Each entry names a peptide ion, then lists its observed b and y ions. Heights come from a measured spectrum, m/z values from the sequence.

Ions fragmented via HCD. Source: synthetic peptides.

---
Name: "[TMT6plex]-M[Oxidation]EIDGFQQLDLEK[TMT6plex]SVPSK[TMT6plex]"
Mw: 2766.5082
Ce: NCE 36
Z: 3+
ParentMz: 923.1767
peak_mz: [376.276, 377.206, 463.308, 506.248, 552.363, 560.361, 616.884, 619.332, 659.429, 673.426, 730.940, 734.359, 746.461, 787.482, 791.381, 851.511, 915.540, 938.449, 989.075, 1011.535, 1017.585, 1055.051, 1075.099, 1104.585, 1131.641, 1194.566, 1196.162, 1196.627, 1232.761, 1345.846, 1422.677, 1460.872, 1573.957]
abundance: [32, 5, 13, 7, 25, 100, 9, 6, 18, 67, 10, 12, 20, 7, 5, 9, 9, 8, 5, 5, 48, 8, 9, 9, 8, 3, 10, 6, 6, 5, 4, 5, 3]
ann: ["y1", "b1", "y2", "b2", "y6^2+", "y3", "y7^2+", "b3", "y4", "y8^2+", "y9^2+", "b4", "y5", "y10^2+", "b5", "y11^2+", "y12^2+", "b6", "y13^2+", "b13^2+", "y14^2+", "b14^2+", "y15^2+", "b15^2+", "y16^2+", "b8", "y17^2+", "b17^2+", "y7", "y8", "b10", "y9", "y10"]

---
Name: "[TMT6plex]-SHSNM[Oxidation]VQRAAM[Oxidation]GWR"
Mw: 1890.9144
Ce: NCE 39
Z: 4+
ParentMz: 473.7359
peak_mz: [175.119, 227.634, 271.150, 317.202, 328.172, 361.198, 395.871, 401.689, 418.220, 432.219, 443.229, 451.224, 454.261, 492.241, 496.248, 541.293, 545.782, 565.255, 593.303, 619.300, 636.292, 655.336, 664.341, 707.329]
abundance: [48, 100, 49, 61, 62, 10, 3, 29, 41, 18, 4, 8, 90, 3, 23, 17, 21, 6, 4, 3, 6, 12, 3, 5]
ann: ["y1", "b2^2+", "b3^2+", "b1", "b4^2+", "y2", "b8^3+", "b5^2+", "y3", "y7^2+", "b10^3+", "b6^2+", "b2", "b11^3+", "y8^2+", "b3", "y9^2+", "y4", "b8^2+", "y10^2+", "y5", "b4", "b10^2+", "y6"]

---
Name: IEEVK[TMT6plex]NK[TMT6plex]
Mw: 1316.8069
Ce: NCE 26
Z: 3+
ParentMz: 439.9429
peak_mz: [243.134, 376.276, 471.777, 490.319, 538.347, 602.869]
abundance: [21, 15, 3, 2, 100, 24]
ann: ["b2", "y1", "b6^2+", "y2", "y5^2+", "y6^2+"]

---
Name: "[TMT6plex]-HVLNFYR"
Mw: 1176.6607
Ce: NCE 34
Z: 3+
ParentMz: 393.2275
peak_mz: [175.119, 184.118, 233.652, 290.194, 338.182, 347.216, 367.229, 466.298, 485.251, 579.382, 599.294, 693.424, 712.378]
abundance: [13, 11, 3, 1, 10, 3, 100, 45, 15, 3, 40, 2, 12]
ann: ["y1", "b1^2+", "b2^2+", "b3^2+", "y2", "b4^2+", "b1", "b2", "y3", "b3", "y4", "b4", "y5"]

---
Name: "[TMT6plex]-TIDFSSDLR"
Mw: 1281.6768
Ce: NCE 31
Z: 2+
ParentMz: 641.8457
peak_mz: [175.119, 288.203, 331.218, 444.302, 559.329, 706.397, 724.362, 793.429, 839.389, 880.461, 952.473, 995.488, 1108.572]
abundance: [11, 100, 7, 4, 23, 5, 15, 3, 3, 2, 3, 53, 3]
ann: ["y1", "y2", "b1", "b2", "b3", "b4", "y6", "b5", "y7", "b6", "y8", "b7", "b8"]